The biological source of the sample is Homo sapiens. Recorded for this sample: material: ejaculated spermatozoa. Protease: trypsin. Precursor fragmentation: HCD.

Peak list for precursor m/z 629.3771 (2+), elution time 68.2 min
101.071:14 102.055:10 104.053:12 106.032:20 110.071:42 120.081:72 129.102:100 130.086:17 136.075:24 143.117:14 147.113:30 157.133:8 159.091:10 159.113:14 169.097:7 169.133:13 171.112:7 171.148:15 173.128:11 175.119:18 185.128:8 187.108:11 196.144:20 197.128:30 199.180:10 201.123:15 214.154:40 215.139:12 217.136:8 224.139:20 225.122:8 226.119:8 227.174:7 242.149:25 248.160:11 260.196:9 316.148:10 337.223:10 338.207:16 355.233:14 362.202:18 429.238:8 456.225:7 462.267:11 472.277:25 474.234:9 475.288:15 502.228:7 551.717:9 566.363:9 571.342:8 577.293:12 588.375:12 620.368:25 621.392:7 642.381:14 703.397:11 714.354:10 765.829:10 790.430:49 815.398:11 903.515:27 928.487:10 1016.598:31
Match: QLLLSDILNTK (99%)
Modifications: none; Share of listed intensity explained: 46%; Backbone bonds with an ion: 9 of 10
Assignments:
101.071 14 a1
102.055 10 ?
104.053 12 ?
106.032 20 ?
110.071 42 ?
120.081 72 ?
129.102 100 y1-18
130.086 17 y1-17
136.075 24 ?
143.117 14 ?
147.113 30 y1
157.133 8 ?
159.091 10 ?
159.113 14 ?
169.097 7 ?
169.133 13 ?
171.112 7 ?
171.148 15 ?
173.128 11 ?
175.119 18 ?
185.128 8 ?
187.108 11 ?
196.144 20 ?
197.128 30 ?
199.180 10 ?
201.123 15 ?
214.154 40 a2
215.139 12 ?
217.136 8 ?
224.139 20 b2-18
225.122 8 b2-17
226.119 8 ?
227.174 7 ?
242.149 25 b2
248.160 11 y2
260.196 9 ?
316.148 10 internal-LSD
337.223 10 b3-18
338.207 16 b3-17
355.233 14 b3
362.202 18 y3
429.238 8 ?
456.225 7 ?
462.267 11 ?
472.277 25 ?
474.234 9 ?
475.288 15 y4
502.228 7 ?
551.717 9 ?
566.363 9 ?
571.342 8 y5-17
577.293 12 ?
588.375 12 y5
620.368 25 precursor-18^2
621.392 7 ?
642.381 14 ?
703.397 11 y6
714.354 10 ?
765.829 10 ?
790.430 49 y7
815.398 11 ?
903.515 27 y8
928.487 10 ?
1016.598 31 y9